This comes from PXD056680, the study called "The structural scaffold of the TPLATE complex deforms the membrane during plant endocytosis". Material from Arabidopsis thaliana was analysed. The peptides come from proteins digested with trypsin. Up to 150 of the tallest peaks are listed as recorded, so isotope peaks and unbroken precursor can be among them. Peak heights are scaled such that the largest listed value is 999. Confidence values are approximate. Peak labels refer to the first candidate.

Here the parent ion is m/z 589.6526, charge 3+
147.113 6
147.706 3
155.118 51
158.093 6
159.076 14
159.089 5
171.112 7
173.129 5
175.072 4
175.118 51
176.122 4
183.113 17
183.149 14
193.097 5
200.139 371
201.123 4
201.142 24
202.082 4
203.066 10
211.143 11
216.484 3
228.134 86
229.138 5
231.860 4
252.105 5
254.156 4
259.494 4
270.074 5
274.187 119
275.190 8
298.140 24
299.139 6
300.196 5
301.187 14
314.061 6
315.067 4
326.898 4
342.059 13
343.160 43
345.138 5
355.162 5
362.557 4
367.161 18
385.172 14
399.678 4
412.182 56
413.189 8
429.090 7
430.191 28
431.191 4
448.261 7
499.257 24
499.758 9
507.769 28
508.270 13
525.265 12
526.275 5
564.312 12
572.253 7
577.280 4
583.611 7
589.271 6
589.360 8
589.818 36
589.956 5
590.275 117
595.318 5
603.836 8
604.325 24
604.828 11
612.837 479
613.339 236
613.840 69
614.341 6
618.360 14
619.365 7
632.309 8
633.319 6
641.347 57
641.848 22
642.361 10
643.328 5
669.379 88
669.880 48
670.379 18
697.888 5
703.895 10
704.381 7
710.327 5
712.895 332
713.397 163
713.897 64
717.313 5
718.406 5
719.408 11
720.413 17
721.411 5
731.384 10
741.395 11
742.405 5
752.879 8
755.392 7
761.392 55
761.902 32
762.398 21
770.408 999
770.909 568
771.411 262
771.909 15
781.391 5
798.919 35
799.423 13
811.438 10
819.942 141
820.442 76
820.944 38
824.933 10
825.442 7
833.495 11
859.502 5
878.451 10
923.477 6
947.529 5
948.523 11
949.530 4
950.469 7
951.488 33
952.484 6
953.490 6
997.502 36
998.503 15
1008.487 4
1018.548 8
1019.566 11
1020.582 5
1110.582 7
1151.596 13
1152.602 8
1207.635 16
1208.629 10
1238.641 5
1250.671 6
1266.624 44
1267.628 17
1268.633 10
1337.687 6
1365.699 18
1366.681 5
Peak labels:
175.12: y1 +R
274.19: y2 +V
507.77: y9 2+
564.31: y10 2+ +L
612.84: y11 2+ +P
669.38: y12 2+ +L
712.90: y13 2+ +S
770.41: y14 2+ +D
819.94: y15 2+ +V
228.13: b2 +(cam)-AV
343.16: b3 +D
430.19: b4 +S
158.09: y1-NH3
997.50: y9-NH3
499.26: y9-NH3 2+
1110.58: y10-NH3
1207.64: y11-NH3
603.84: y11-H2O 2+
604.33: y11-NH3 2+
703.90: y13-H2O 2+
704.38: y13-NH3 2+
412.18: b4-H2O
525.27: b5-H2O
200.14: a2
173.13: int SL-CO
175.07: int SS
183.11: int SL-H2O
183.15: int LP-CO
201.12: int SL
203.07: int DS
211.14: int LP
176.12: y1 iso1
201.14: a2 iso1
229.14: b2 iso1
275.19: y2 iso1
413.19: b4-H2O iso1
431.19: b4 iso1
499.76: y9-NH3 2+ iso1
508.27: y9 2+ iso1
604.83: y11-NH3 2+ iso1
613.34: y11 2+ iso1
613.84: y11 2+ iso2
614.34: y11 2+ iso3
669.88: y12 2+ iso1
670.38: y12 2+ iso2
713.40: y13 2+ iso1
713.90: y13 2+ iso2
770.91: y14 2+ iso1
771.41: y14 2+ iso2
771.91: y14 2+ iso3
820.44: y15 2+ iso1
820.94: y15 2+ iso2
998.50: y9-NH3 iso1
1208.63: y11-NH3 iso1
Sequence: (cam)-AVDSLPLPRPSSSEVR (fairly confident, 85%)
Molecular formula: C75H127N23O26 | Calculated monoisotopic mass: 1765.9323 Da | Precursor mass error: +2.1 ppm | Matched intensity: 81% | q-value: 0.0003 | Measured neutral mass: 1765.936 Da